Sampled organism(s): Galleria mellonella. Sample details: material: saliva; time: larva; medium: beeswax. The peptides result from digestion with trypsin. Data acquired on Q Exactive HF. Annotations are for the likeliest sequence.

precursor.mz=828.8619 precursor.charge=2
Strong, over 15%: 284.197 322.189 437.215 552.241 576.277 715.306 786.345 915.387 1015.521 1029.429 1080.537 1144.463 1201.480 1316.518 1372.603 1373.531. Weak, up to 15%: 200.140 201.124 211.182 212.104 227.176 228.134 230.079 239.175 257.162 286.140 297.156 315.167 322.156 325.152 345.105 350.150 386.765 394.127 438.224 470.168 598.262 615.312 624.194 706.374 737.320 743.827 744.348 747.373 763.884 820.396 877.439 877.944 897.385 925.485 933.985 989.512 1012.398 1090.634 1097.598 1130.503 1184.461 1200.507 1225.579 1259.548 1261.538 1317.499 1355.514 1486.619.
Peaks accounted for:
| m/z | ion |
|---|---|
| 322.189 | y2 +FR |
| 437.215 | y3 +D |
| 552.241 | y4 +D |
| 715.306 | y5 +Y |
| 786.345 | y6 +A |
| 915.387 | y7 +E |
| 1029.429 | y8 +N |
| 1144.463 | y9 +N[Deamidated] |
| 1201.480 | y10 +G |
| 1316.518 | y11 +D |
| 1373.531 | y12 +G |
| 1486.619 | y13 +L |
| 284.197 | b3 +GLL |
| 897.385 | y7-H2O |
| 1012.398 | y8-NH3 |
| 1184.461 | y10-NH3 |
| 1355.514 | y12-H2O |
| 227.176 | internal LL |
| 230.079 | internal N[Deamidated]N |
| 286.140 | internal LGD |
| 345.105 | internal GDGN[Deamidated] |
| 394.127 | internal YDD |
Suggested sequence: GLLGDGN[Deamidated]NEAYDDFR
Chance of being right: 98%
Molecular formula: C70H101N19O28
Monoisotopic mass: 1655.7063 Da
Explained intensity: 61%
Cleavages seen: 12 of 14
Residues whose order the peaks leave open: G1-L2, F14-R15